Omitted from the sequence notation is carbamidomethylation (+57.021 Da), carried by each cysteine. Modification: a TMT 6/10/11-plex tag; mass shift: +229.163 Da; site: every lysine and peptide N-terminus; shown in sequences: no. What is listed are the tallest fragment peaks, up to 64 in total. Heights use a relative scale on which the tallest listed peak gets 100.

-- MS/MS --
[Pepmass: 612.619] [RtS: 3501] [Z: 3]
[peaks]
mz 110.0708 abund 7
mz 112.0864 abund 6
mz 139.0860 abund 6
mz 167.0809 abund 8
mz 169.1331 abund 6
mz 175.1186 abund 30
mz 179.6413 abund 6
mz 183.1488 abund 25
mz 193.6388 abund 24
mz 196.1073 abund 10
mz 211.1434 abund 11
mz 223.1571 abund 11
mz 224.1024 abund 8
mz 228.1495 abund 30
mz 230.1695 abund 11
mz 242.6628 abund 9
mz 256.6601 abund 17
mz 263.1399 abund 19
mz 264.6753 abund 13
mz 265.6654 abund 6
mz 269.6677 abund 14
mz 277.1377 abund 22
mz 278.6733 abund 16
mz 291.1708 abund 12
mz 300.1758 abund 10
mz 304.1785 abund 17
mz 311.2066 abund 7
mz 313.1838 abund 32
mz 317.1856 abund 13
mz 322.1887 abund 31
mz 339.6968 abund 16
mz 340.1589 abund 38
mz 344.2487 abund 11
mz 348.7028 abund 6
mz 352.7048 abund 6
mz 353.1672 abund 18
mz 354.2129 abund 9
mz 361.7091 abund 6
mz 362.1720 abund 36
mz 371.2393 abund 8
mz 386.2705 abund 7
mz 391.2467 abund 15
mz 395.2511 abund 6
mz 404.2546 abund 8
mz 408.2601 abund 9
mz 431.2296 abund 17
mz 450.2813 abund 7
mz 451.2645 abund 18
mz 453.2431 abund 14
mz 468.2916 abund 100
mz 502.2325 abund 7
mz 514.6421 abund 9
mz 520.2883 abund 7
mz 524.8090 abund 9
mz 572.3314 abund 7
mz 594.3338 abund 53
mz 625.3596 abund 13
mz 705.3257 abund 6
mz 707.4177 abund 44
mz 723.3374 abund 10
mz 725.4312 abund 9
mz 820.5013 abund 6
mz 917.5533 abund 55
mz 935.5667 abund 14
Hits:
1) RS[Phospho]TS[Phospho]PIIGS[Phospho]PPVR (prob. 95%)
Formula: C67[13C]4H126N20[15N]O29P3
Monoisotopic mass: 1834.8348 Da
Intensity explained: 51%
Taxon: Homo sapiens
Measured neutral mass: 1834.835 Da
Order not shown by the fragments: T3-S9, P11-V12
Annotated peaks:
R-NH3 immonium	112.0864
y1	175.1186
internal-PI-CO	183.1488
b1^2	193.6388
internal-PI	211.1434
b2-H3PO4^2	228.1495
tag ion	230.1695
b2^2	277.1377
b3-H3PO4^2	278.6733
y3-NH3	354.2129
b4-H3PO4^2	362.1720
y3	371.2393
b1	386.2705
y4-H2O	450.2813
y4-NH3	451.2645
y4	468.2916
y6-H3PO4	594.3338
y7-H3PO4	707.4177
b4-H3PO4	723.3374
y8-H3PO4	820.5013
y9-H3PO4	917.5533

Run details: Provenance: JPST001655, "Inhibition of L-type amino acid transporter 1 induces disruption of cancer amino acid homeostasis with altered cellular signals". Organism: Homo sapiens. The sample: material: biliary tract cancer cells; strain: KKU-100; time: 30 min; extract: Fe(III)-IMAC phosphopeptide enrichment. For digestion, trypsin was used. The mass spectrometer used for acquisition was Q Exactive.